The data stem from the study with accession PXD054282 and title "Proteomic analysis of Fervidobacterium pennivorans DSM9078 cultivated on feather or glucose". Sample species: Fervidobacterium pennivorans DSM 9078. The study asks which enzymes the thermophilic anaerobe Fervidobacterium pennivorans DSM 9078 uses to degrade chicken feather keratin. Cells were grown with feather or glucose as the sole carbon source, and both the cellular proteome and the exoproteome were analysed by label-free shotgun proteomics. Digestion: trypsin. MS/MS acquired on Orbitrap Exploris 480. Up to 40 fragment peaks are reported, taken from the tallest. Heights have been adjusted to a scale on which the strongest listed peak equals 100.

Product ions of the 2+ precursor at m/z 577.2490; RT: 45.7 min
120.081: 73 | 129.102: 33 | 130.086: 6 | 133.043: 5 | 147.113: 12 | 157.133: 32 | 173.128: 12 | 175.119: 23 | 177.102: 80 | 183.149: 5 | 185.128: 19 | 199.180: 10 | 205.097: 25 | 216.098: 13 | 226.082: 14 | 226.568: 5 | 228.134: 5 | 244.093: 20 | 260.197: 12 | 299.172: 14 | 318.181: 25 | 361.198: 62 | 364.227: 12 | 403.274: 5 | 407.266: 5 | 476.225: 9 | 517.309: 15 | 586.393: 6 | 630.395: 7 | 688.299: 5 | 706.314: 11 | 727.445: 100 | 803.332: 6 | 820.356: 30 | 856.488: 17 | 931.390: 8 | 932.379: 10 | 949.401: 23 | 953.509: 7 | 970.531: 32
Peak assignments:
  175.119 y1 +R
  361.198 y2 +W
  476.225 y3 +D
  706.314 y5 +ET
  820.356 y6 +N
  949.401 y7 +E
  205.097 b2 +GF
  688.299 y5-H2O
  803.332 y6-NH3
  931.390 y7-H2O
  932.379 y7-NH3
  177.102 a2
  216.098 int. EN-CO
  226.082 int. EN-H2O
  244.093 int. EN
  120.081 imm F
Putative peptide: GFENETDWR
Estimated probability: 99%
Modified residues: none; Molecular formula: C50H68N14O18; Monoisotopic mass: 1152.4836 Da; Precursor error: -0.1 ppm; Matched intensity: 51%; Bond coverage: 6 of 8; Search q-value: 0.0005; From protein: Fe-S oxidoreductase (Ferpe_0414, H9UAL1); Peptide ends: one end was not made by the enzyme